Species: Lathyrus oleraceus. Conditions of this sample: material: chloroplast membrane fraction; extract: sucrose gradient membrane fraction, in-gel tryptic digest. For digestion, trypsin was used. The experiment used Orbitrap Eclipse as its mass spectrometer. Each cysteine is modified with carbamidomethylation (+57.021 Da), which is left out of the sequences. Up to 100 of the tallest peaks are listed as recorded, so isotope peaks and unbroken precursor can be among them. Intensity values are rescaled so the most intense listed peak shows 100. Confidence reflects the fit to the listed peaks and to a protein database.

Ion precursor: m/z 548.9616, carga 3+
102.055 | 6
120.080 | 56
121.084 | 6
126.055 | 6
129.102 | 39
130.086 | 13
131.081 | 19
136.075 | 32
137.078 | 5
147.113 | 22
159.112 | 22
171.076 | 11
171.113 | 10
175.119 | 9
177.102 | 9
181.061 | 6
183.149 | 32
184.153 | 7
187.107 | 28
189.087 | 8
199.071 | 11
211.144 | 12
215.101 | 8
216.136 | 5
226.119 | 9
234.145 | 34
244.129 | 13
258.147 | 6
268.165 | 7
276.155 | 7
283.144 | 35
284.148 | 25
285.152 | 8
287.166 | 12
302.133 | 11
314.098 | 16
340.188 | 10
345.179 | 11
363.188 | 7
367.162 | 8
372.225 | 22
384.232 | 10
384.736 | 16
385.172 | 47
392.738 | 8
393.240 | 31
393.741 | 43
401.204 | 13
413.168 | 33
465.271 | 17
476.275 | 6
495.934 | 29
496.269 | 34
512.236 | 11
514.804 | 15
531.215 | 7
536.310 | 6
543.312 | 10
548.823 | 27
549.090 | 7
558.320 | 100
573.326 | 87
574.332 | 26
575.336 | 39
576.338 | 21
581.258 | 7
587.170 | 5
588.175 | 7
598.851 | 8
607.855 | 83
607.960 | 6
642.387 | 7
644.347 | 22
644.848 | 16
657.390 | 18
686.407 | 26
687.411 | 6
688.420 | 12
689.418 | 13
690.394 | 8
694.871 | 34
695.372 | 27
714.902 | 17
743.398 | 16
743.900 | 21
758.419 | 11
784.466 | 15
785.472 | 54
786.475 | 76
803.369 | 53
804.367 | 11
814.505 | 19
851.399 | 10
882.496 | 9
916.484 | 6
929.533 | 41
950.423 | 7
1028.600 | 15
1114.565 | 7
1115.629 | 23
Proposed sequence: ESDVVSVDKLPLESK
Reliability: very strong, 99%
Could also be: none
Modified residues: none; Elemental formula: C71H121N17O27; Monoisotopic mass: 1643.8618 Da; Precursor error: +0.7 ppm; Matched intensity: 39%; Observed mass: 1643.863 Da; Order taken from the database: none
Fragment matches: y1 (147.113) | y2 (234.145) | y3 (363.188) | y4 (476.275) | y5 (573.326) | y5²⁺ (287.166) | y6 (686.407) | y7 (814.505) | y8 (929.533) | y8²⁺ (465.271) | y9 (1028.600) | y9²⁺ (514.804) | y10 (1115.629) | y10²⁺ (558.320) | y11²⁺ (607.855) | y12²⁺ (657.390) | y13²⁺ (714.902) | y14²⁺ (758.419) | y1-H2O (129.102) | y1-NH3 (130.086) | y2-H2O (216.136) | y3-H2O (345.179) | y11-H2O²⁺ (598.851) | b2-H2O (199.071) | b3-H2O (314.098) | b4-H2O (413.168) | b5-H2O (512.236) | a1 (102.055) | a2 (189.087) | int. SDV (302.133) | int. PLE (340.188) | int. SDVV (401.204) | y5+i (574.332) | y6+i (687.411)